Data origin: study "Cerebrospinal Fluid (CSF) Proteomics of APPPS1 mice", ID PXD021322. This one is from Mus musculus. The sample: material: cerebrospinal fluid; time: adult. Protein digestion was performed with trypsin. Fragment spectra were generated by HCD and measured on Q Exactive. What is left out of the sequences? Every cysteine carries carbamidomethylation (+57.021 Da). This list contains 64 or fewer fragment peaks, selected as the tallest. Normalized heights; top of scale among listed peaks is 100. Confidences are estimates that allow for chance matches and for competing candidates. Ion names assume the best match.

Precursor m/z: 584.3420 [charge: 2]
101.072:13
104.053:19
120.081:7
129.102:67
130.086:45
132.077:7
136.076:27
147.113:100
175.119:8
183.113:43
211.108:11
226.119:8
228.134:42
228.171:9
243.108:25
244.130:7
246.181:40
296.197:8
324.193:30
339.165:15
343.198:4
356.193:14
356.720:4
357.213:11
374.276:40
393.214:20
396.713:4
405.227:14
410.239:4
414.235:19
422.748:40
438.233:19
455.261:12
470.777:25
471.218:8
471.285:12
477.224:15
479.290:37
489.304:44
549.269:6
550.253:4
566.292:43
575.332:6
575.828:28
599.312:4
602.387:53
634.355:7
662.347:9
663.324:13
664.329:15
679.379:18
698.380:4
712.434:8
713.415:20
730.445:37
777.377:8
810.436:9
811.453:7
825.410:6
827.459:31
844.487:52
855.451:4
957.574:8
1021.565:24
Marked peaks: immonium Q 101.072, y1-H2O 129.102, y1-NH3 130.086, y1 147.113, a2 183.113, b2 211.108, int LN 228.134, y2-H2O 228.171, int NQ 243.108, int DK 244.130, y2 246.181, a3 296.197, b3 324.193, int DKV 343.198, int LNQ 356.193, y6-H2O^2+ 356.720, y6-NH3^2+ 357.213, y3 374.276, a4 410.239, y7-NH3^2+ 414.235, y7^2+ 422.748, b4 438.233, int VLNQ 455.261, y8-NH3^2+ 470.777, int NQID 471.218, y8^2+ 479.290, y4 489.304, b5-NH3 549.269, b5 566.292, p-H2O^2+ 575.332, p-NH3^2+ 575.828, y5 602.387, b6-NH3 662.347, b6 679.379, y6-H2O 712.434, y6-NH3 713.415, y6 730.445, b7-NH3 777.377, y7-NH3 827.459, y7 844.487, y8 957.574, b9 1021.565
Assignment: [Gln->pyro-Glu]-QVLNQIDKVK
Estimated probability: 0.99
Could also be: nothing close
Mods: cyclisation to pyroglutamate on the N-terminus | Molecular formula: C52H90N14O16 | Theoretical neutral mass: 1166.6659 Da | Precursor error: +3.0 ppm | Bonds covered: 8 of 9 | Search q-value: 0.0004 | Taxon: Mus musculus | Order not fixed by the main ion series: Q1-V2